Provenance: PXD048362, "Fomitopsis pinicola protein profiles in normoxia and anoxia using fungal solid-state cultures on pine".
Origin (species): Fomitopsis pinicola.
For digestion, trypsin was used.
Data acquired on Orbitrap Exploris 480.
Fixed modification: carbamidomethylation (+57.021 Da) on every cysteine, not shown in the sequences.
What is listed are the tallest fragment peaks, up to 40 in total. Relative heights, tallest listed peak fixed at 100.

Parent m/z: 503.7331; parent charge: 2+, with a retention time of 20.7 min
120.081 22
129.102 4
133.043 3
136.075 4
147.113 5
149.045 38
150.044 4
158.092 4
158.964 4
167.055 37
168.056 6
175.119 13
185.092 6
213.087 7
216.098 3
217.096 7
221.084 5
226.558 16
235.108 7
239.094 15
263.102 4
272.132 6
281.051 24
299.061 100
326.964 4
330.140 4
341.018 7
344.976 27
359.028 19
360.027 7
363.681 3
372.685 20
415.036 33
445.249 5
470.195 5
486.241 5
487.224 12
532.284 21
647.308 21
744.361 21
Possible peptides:
- FDPDSGNVR	0.99
Bonds covered: 5 of 8 | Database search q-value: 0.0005 | Protein: SMP-30/Gluconolactonase/LRE-like region domain-containing protein (FOMPIDRAFT_1124674, S8FCI6) | Residues: 263-271 | Measured neutral mass: 1005.452 Da | Order not shown by the fragments: F1-D2, G6-V8
Ion assignments:
- 175.12: y1
- 445.25: y4
- 532.28: y5
- 647.31: y6
- 744.36: y7
- 372.69: y7^2
- 263.10: b2
- 158.09: y1-17
- 363.68: y7-18^2
- 235.11: a2
- 120.08: imm. F